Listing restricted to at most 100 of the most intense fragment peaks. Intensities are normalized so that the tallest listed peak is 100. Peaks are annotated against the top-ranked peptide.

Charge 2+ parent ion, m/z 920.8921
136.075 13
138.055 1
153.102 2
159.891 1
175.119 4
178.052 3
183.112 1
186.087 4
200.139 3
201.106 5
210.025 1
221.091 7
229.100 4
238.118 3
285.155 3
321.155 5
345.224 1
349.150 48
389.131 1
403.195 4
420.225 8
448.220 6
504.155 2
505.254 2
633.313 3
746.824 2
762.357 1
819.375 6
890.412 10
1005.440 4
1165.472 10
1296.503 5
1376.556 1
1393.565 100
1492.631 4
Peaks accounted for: 175.119 [y1 +R], 345.224 [y3 +AV], 505.254 [y4 +C[+57.0215]], 633.313 [y5 +Q], 762.357 [y6 +E], 819.375 [y7 +G], 890.412 [y8 +A], 1005.440 [y9 +D], 1165.472 [y10 +C[+57.0215]], 1296.503 [y11 +M], 1393.565 [y12 +P], 1492.631 [y13 +V], 746.824 [y13²⁺], 221.091 [b2 +YG], 349.150 [b3 +Q], 448.220 [b4 +V], 321.155 [a3], 420.225 [a4], 186.087 [GQ internal], 201.106 [PM-CO internal], 229.100 [PM internal], 285.155 [GQV internal], 389.131 [PMC[+57.0215] internal], 504.155 [PMC[+57.0215]D internal], 136.075 [immonium Y]
Best match: YGQVPMC[+57.0215]DAGEQC[+57.0215]AVR
Probability: 99%
Mods: carbamidomethylation on C7 and carbamidomethylation on C13 | Calculated monoisotopic mass: 1839.7702 Da | Bond coverage: 13 of 15 | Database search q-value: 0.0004 | Source protein: Cocaine- and amphetamine-regulated transcript protein (CARTPT, Q16568) | Observed mass: 1839.770 Da

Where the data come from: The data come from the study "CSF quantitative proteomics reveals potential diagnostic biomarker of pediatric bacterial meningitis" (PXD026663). The sample derives from Homo sapiens. The sample: material: cerebrospinal fluid. Enzyme used for proteolysis: trypsin. Mass spectrometer: Q Exactive. The peak lists were processed by MaxQuant, which moves fragments of known charge to their 1+ m/z.